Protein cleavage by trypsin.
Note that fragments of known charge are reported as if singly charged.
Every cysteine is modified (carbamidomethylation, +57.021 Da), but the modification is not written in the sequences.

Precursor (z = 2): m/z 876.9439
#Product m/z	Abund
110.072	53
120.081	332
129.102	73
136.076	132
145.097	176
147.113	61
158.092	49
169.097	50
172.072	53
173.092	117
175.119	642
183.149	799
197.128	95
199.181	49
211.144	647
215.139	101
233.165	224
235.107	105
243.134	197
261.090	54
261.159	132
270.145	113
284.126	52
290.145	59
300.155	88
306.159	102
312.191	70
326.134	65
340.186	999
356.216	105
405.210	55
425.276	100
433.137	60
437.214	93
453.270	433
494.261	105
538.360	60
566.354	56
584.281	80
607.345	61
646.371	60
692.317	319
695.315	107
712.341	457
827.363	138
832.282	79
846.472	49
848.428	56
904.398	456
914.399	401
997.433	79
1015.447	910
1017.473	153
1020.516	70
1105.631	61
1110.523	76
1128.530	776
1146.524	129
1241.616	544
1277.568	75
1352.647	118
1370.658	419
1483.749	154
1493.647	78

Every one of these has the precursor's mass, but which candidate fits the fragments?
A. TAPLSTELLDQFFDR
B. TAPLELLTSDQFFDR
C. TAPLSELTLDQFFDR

B (TAPLELLTSDQFFDR). Per candidate, the matched b and y ions number 10 for A, 14 for B and 10 for C.

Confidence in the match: firm
Fragment matches:
  120.081 immonium F
  145.097 a2
  158.092 y1-NH3
  169.097 internal AP
  173.092 b2
  175.119 y1
  183.149 internal PL-CO
  197.128 internal LT-H2O
  211.144 internal PL
  215.139 internal LT
  243.134 internal LE
  270.145 b3
  290.145 y2
  340.186 internal PLE
  356.216 internal LEL
  437.214 y3
  453.270 internal PLEL
  494.261 b5-H2O
  566.354 internal PLELL
  584.281 y4
  607.345 b6-H2O
  695.315 y5-NH3
  712.341 y5
  827.363 y6
  914.399 y7
  997.433 y8-H2O
  1015.447 y8
  1110.523 y9-H2O
  1128.530 y9
  1241.616 y10
  1352.647 y11-H2O
  1370.658 y11
  1483.749 y12